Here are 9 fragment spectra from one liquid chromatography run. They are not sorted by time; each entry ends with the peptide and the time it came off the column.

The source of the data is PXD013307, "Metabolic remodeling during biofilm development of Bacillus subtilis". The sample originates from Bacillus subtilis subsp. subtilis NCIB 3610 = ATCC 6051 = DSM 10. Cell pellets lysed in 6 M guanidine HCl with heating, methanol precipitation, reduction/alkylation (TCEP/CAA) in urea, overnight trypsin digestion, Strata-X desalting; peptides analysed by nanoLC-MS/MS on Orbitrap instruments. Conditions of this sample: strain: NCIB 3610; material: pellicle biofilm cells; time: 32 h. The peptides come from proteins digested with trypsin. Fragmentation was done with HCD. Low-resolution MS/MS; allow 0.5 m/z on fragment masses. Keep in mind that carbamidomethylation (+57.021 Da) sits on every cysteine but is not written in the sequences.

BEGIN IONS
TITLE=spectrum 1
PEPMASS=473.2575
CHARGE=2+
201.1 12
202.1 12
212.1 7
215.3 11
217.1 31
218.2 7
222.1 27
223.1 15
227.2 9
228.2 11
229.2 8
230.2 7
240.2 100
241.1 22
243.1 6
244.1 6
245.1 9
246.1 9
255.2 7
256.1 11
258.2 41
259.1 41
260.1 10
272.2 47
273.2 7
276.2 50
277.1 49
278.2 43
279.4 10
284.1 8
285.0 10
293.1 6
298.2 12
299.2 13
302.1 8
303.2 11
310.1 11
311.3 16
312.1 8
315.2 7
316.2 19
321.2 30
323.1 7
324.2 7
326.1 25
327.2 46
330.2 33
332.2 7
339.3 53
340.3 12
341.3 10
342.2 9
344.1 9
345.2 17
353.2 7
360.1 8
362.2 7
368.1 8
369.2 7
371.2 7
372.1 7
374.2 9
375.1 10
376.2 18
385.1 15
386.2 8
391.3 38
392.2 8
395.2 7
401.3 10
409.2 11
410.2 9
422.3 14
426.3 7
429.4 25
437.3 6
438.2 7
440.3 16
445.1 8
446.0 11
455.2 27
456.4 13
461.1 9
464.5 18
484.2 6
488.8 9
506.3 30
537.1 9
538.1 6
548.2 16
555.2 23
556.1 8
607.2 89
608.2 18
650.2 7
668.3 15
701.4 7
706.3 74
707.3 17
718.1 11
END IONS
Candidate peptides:
  [-17.0265]-QKVTDLMK 99%
Peak identities: 391.3 y3 | 506.3 y4 | 607.2 y5 | 706.3 y6 | 240.2 b2 | 339.3 b3 | 440.3 b4 | 374.2 y3-NH3 | 222.1 b2-H2O | 321.2 b3-H2O | 422.3 b4-H2O | 311.3 a3 | 464.5 precursor-H2O 2+ | 392.2 y3 isotope | 608.2 y5 isotope | 707.3 y6 isotope
Elution time: 32.3 minutes

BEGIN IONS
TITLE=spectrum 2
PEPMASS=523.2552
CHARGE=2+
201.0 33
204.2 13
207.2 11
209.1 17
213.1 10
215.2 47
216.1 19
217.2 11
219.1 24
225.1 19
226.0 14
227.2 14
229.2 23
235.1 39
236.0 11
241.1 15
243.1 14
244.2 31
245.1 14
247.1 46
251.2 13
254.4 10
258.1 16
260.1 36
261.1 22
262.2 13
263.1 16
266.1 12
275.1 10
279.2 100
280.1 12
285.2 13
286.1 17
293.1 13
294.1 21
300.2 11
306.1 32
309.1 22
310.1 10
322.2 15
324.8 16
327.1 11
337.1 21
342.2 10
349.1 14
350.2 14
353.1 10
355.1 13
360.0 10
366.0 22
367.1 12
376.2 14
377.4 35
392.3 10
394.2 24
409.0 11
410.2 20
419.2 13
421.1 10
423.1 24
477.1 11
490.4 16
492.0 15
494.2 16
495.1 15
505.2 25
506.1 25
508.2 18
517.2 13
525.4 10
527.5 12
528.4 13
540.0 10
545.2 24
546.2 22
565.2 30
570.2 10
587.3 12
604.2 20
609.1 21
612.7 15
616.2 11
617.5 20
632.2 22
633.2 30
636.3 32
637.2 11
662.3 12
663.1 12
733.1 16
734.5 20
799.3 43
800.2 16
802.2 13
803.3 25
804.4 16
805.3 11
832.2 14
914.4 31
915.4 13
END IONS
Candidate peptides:
  MDYAAAYLK 99%
Peak identities: 260.1 y2 | 423.1 y3 | 494.2 y4 | 565.2 y5 | 636.3 y6 | 799.3 y7 | 914.4 y8 | 247.1 b2 | 243.1 y2-NH3 | 637.2 y6 isotope | 800.2 y7 isotope | 915.4 y8 isotope
Elution time: 35.0 minutes

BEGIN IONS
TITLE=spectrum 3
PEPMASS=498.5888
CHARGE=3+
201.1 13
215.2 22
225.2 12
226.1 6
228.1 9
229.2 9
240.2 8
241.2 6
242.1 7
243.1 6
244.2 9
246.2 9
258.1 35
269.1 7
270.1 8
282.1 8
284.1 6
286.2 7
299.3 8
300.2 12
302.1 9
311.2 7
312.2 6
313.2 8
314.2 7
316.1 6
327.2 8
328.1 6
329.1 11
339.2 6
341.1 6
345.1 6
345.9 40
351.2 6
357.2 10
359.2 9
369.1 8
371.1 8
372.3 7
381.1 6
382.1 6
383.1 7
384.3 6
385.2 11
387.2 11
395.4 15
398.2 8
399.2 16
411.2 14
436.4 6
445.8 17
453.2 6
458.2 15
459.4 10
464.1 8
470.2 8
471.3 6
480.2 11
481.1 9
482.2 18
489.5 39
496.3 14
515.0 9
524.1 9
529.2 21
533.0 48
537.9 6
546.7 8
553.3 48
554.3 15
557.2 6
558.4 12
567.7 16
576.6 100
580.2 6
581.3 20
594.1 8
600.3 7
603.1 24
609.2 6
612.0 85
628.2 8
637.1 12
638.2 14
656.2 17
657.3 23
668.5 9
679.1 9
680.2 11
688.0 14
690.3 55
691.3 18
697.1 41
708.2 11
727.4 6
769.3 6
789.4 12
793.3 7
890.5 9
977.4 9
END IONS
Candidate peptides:
  M[+15.9949]RGFEAEGAAAIVR 98%
Peak identities: 387.2 y3 | 458.2 y4 | 529.2 y5 | 600.3 y6 | 657.3 y7 | 329.1 y7 2+ | 637.1 b5 | 708.2 b6 | 690.3 b6-H2O | 691.3 b6-H2O isotope
Elution time: 31.5 minutes

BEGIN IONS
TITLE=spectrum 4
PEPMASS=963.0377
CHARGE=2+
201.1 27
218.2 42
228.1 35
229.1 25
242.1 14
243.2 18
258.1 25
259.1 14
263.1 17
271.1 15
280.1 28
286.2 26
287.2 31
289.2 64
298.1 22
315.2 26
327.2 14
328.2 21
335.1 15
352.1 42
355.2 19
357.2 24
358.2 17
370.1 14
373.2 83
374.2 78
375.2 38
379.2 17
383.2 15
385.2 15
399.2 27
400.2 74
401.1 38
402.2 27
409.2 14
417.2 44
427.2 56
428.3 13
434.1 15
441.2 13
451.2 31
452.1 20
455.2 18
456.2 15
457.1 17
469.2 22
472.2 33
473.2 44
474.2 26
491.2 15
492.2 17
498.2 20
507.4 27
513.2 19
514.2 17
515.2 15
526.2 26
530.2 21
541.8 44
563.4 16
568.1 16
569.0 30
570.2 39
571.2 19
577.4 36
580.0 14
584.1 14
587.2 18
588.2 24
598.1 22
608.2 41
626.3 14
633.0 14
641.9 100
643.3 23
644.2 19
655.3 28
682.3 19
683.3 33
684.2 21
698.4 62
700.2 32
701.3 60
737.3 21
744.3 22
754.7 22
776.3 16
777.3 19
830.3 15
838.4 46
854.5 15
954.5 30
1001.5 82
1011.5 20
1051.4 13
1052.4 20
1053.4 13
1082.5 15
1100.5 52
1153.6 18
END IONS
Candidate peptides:
  GSGLICRPAVAAELIQAAK 99%
Peak identities: 218.2 y2 | 289.2 y3 | 417.2 y4 | 530.2 y5 | 643.3 y6 | 507.4 y10 2+ | 315.2 b4 | 588.2 b6 | 744.3 b7 | 1011.5 b10 | 1082.5 b11 | 1153.6 b12 | 641.9 b13 2+ | 201.1 y2-NH3
Elution time: 45.5 minutes

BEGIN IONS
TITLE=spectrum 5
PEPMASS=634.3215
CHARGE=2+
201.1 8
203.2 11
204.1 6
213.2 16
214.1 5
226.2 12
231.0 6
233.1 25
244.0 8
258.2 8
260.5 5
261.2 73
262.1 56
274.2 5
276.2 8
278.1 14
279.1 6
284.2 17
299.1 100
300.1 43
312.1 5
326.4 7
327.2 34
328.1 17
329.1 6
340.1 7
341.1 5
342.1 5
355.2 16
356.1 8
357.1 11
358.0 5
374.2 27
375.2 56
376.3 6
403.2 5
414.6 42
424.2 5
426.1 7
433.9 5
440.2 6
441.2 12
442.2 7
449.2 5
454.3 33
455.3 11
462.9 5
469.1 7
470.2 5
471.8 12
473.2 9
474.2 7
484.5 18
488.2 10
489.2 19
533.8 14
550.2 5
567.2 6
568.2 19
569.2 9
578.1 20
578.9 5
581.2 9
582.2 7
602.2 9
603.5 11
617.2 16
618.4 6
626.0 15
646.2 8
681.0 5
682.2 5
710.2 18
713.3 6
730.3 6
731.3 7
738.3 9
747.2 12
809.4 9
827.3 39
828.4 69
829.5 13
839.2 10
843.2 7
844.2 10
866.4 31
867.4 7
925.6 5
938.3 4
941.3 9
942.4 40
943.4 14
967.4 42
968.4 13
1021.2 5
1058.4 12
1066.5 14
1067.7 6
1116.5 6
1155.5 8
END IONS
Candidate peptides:
  YYNPQEVIGGK 99%
Peak identities: 261.2 y3 | 374.2 y4 | 473.2 y5 | 602.2 y6 | 730.3 y7 | 827.3 y8 | 414.6 y8 2+ | 941.3 y9 | 327.2 b2 | 441.2 b3 | 244.0 y3-NH3 | 713.3 y7-NH3 | 809.4 y8-H2O | 424.2 b3-NH3 | 299.1 a2
Elution time: 32.9 minutes

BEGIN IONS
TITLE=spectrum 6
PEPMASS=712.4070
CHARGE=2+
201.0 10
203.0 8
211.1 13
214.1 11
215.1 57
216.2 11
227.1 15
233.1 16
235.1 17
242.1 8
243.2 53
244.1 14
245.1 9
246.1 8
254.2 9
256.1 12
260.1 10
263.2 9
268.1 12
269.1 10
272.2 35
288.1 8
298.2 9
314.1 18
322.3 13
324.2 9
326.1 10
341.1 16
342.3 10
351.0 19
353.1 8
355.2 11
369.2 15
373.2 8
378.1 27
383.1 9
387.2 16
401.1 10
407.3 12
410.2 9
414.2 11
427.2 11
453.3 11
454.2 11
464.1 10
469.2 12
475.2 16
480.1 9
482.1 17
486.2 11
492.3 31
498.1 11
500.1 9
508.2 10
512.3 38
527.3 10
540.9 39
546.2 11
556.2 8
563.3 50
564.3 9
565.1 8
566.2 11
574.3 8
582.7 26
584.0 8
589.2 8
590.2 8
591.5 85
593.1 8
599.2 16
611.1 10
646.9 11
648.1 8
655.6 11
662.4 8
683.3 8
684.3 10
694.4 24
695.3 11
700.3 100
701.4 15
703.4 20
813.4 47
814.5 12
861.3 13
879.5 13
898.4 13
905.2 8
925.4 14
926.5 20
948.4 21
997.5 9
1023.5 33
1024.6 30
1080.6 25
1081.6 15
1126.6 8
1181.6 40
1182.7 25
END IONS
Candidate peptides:
  LETGPLLHAGLFR 99%
Peak identities: 322.3 y2 | 492.3 y4 | 563.3 y5 | 700.3 y6 | 813.4 y7 | 407.3 y7 2+ | 926.5 y8 | 1023.5 y9 | 512.3 y9 2+ | 1080.6 y10 | 540.9 y10 2+ | 1181.6 y11 | 591.5 y11 2+ | 243.2 b2 | 401.1 b4 | 498.1 b5 | 683.3 y6-NH3 | 326.1 b3-H2O | 383.1 b4-H2O | 215.1 a2 | 373.2 a4 | 703.4 precursor-H2O 2+ | 564.3 y5 isotope | 701.4 y6 isotope | 814.5 y7 isotope | 1081.6 y10 isotope | 1182.7 y11 isotope
Elution time: 45.7 minutes

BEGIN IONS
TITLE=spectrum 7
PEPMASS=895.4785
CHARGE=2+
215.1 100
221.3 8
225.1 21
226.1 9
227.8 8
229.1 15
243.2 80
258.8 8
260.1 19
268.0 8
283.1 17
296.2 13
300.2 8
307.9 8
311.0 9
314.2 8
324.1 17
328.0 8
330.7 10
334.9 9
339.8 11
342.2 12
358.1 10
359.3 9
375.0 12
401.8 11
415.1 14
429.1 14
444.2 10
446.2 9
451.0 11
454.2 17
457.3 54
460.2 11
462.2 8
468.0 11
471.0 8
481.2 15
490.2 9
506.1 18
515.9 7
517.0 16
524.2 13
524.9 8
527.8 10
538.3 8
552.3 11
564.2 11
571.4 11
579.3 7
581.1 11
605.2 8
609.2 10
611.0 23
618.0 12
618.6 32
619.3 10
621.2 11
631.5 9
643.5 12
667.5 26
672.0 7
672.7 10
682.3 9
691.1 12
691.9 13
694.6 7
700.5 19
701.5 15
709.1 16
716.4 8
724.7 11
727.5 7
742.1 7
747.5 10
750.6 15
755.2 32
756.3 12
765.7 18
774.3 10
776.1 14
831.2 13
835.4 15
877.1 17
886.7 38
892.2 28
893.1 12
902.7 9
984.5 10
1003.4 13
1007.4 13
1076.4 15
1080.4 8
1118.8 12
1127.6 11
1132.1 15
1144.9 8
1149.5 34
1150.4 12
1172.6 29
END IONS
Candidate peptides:
  ELVDIAEQHHGTSLLK 99%
Peak identities: 260.1 y2 | 460.2 y4 | 618.6 y6 | 755.2 y7 | 1149.5 y10 | 611.0 y11 2+ | 667.5 y12 2+ | 243.2 b2 | 342.2 b3 | 457.3 b4 | 1172.6 b10 | 225.1 b2-H2O | 324.1 b3-H2O | 552.3 b5-H2O | 215.1 a2 | 314.2 a3 | 429.1 a4 | 886.7 precursor-H2O 2+ | 756.3 y7 isotope | 1150.4 y10 isotope
Elution time: 35.0 minutes

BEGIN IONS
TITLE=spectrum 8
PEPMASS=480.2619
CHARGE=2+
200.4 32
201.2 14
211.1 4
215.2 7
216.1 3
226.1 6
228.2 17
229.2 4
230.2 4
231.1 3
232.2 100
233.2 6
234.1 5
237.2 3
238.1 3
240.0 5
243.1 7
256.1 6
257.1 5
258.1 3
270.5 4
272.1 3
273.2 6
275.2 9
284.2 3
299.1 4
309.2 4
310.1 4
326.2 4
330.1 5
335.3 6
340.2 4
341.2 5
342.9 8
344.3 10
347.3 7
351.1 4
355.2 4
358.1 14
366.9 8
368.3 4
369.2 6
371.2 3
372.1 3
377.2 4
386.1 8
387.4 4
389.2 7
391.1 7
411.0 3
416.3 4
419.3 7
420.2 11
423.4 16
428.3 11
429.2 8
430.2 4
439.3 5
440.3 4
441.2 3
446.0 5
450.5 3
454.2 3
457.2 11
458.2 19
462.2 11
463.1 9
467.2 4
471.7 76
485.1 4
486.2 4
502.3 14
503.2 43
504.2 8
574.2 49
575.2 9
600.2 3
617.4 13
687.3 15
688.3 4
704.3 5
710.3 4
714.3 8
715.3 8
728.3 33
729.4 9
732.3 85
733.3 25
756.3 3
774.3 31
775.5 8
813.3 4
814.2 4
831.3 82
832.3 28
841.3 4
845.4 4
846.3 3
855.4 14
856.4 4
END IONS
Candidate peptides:
  NIDDLNKK 99%
Peak identities: 275.2 y2 | 389.2 y3 | 502.3 y4 | 617.4 y5 | 732.3 y6 | 366.9 y6 2+ | 423.4 y7 2+ | 228.2 b2 | 458.2 b4 | 714.3 y6-H2O | 715.3 y6-NH3 | 211.1 b2-NH3 | 326.2 b3-NH3 | 200.4 a2 | 471.7 precursor-H2O 2+ | 733.3 y6 isotope
Elution time: 17.8 minutes

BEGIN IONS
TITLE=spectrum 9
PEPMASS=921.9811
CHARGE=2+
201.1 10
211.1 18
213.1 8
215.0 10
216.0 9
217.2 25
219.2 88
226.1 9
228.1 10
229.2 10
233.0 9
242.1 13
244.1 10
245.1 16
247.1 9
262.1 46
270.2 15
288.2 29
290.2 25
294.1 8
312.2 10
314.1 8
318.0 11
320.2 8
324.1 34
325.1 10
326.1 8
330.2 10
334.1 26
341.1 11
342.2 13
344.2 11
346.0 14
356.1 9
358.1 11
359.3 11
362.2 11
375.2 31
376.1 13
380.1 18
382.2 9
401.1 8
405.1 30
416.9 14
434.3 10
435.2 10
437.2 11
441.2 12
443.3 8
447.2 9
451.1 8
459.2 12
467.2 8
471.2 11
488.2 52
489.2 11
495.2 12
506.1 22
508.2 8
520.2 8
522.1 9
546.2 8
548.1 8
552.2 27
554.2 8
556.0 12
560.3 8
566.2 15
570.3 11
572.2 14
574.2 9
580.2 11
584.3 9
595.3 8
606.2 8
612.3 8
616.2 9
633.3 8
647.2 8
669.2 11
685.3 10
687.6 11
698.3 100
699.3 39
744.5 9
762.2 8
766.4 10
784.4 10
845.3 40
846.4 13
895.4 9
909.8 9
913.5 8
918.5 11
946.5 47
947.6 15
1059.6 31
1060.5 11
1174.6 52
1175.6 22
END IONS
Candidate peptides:
  AFADTYDLTFPILIDK 99%
Peak identities: 375.2 y3 | 488.2 y4 | 698.3 y6 | 845.3 y7 | 946.5 y8 | 1059.6 y9 | 1174.6 y10 | 219.2 b2 | 290.2 b3 | 405.1 b4 | 506.1 b5 | 669.2 b6 | 784.4 b7 | 244.1 y2-H2O | 358.1 y3-NH3 | 584.3 y5-NH3 | 201.1 b2-H2O | 262.1 y2 or a3 | 489.2 y4 isotope | 699.3 y6 isotope | 846.4 y7 isotope | 947.6 y8 isotope | 1060.5 y9 isotope | 1175.6 y10 isotope
Elution time: 62.9 minutes